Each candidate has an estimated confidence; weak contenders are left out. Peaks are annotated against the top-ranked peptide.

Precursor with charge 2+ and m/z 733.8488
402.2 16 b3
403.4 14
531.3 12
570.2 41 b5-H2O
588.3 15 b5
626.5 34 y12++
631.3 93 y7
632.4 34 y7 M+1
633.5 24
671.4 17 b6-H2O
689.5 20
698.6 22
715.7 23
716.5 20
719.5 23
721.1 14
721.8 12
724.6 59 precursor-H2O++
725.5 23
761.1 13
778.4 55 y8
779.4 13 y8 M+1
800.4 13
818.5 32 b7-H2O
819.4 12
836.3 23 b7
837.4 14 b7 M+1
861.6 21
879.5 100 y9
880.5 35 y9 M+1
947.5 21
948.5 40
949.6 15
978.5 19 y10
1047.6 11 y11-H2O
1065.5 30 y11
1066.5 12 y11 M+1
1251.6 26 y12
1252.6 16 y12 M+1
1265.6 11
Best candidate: SQWSVTFPESGGGK
Certainty: 0.90
Runners-up: none
Modifications: none
Calculated monoisotopic mass: 1465.6838 Da
Intensity explained: 67%
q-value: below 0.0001
Measured neutral mass: 1465.683 Da

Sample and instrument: The sample material stems from Magallana gigas. Recorded for this sample: material: gill mitochondria; extract: phosphoprotein-enriched mitochondrial proteins. The peptides result from digestion with trypsin. Low-resolution MS/MS; allow 0.5 m/z on fragment masses.